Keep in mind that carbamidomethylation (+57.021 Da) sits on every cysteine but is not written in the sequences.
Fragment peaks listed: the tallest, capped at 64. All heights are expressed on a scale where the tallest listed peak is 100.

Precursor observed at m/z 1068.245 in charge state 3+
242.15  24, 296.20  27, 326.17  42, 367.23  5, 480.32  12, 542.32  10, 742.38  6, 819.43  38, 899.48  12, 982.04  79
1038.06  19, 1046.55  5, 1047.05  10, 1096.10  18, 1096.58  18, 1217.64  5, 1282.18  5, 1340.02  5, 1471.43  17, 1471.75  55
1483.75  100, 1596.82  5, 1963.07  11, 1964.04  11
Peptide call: ITVVEVEEIVEPGVLLPSEIHTPGIYVDR
P(correct): 90%
Lower-ranked matches: none found
PTMs: none | Elemental formula: C146H236N34O46 | Matched intensity: 74% | Neutral mass: 3201.713 Da
Fragment ions: 296.20 b3-H2O; 326.17 internal VEP; 367.23 internal PGVL; 480.32 internal PGVLL; 542.32 b5; 742.38 y13²⁺; 819.43 y7; 899.48 b8; 982.04 y18²⁺; 1038.06 y19-NH3²⁺; 1046.55 y19²⁺; 1047.05 y19²⁺ 13C; 1096.10 y20²⁺; 1483.75 y13; 1596.82 y14; 1963.07 y18

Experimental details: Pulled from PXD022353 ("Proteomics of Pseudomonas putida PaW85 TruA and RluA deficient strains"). The sample originates from Pseudomonas putida KT2440. Conditions of this sample: strain: PaW85 (KT2440 isogenic); material: whole cells; genotype: wild type; medium: M9 glucose + casamino acids; time: mid-log phase. The digesting enzyme was trypsin. Instrument used: LTQ Orbitrap XL.